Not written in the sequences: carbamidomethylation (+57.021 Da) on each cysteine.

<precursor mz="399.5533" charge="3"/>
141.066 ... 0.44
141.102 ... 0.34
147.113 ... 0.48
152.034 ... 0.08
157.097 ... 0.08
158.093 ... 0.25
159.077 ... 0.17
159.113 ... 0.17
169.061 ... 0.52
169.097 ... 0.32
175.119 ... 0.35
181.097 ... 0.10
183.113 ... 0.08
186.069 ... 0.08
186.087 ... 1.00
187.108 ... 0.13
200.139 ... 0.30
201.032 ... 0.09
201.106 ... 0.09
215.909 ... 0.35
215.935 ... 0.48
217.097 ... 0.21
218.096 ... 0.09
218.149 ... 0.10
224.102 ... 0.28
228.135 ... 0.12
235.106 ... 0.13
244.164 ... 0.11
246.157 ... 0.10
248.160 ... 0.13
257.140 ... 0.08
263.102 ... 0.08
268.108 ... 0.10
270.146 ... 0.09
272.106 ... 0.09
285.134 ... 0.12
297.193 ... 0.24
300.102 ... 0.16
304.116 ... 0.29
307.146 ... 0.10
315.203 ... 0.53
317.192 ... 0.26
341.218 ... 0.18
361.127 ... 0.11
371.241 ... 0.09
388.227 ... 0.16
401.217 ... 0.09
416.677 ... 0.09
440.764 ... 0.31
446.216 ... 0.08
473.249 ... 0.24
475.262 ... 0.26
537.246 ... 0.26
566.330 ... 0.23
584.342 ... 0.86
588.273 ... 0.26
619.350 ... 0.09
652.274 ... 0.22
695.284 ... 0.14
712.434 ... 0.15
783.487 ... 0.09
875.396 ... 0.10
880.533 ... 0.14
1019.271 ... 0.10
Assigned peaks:
| m/z | ion |
|---|---|
| 147.113 | y1 |
| 158.093 | a2 |
| 169.061 | b2-NH3 |
| 186.087 | b2 |
| 200.139 | y2-H2O |
| 218.149 | y2 |
| 270.146 | int. PTA |
| 297.193 | y3-H2O |
| 300.102 | b3-NH3 |
| 315.203 | y3 |
| 440.764 | y9++ |
| 566.330 | y6-H2O |
| 584.342 | y6 |
| 712.434 | y7 |
| 880.533 | y9 |
Top candidate: ANMPAKPTAPAK (confidence 99%)
Modifications: none | Molecular formula: C52H89N15O15S | Explained intensity: 40% | Bonds covered: 7 of 11 | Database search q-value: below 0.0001 | Species: Bos taurus

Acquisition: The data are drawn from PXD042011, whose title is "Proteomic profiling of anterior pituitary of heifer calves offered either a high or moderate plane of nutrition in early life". Sample species: Bos taurus. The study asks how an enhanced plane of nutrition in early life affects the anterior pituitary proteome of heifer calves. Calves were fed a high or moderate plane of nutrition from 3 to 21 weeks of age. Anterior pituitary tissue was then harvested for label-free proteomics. Enzyme: trypsin. These are HCD spectra acquired on Q Exactive HF.